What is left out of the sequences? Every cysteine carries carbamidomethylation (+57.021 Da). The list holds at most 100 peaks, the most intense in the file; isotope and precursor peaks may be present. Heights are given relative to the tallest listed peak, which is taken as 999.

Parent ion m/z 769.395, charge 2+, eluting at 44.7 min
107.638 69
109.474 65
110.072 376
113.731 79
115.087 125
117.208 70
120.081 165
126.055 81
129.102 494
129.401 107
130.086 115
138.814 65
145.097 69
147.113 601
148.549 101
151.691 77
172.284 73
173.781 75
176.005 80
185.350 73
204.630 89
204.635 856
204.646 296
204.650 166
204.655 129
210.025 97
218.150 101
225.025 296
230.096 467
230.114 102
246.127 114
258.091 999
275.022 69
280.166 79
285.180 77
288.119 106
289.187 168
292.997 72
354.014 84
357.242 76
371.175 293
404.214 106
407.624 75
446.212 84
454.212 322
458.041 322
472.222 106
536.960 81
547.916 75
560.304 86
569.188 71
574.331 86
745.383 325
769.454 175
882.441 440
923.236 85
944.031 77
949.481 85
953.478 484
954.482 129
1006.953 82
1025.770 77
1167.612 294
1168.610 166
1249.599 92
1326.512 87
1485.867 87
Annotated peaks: y1 (147.113) | y2 (218.150) | y3 (289.187) | y4 (404.214) | y6 (560.304) | y8 (745.383) | y9 (882.441) | y10 (953.478) | y12 (1167.612) | b2 (258.091) | b3 (371.175) | b4 (472.222) | b12 (1249.599) | y1-H2O (129.102) | y1-NH3 (130.086) | b4-H2O (454.212) | a2 (230.096) | imm H (110.072) | y10 iso1 (954.482) | y12 iso1 (1168.610)
Call: PCLTIAHNAGVDAAK
Probability correct: 99%
Chemical formula: C65H108N20O21S; Theoretical neutral mass: 1536.7719 Da; Matched intensity: 52%; Measured neutral mass: 1536.775 Da

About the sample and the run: The proteins had been digested by trypsin. MS/MS acquired on Q Exactive.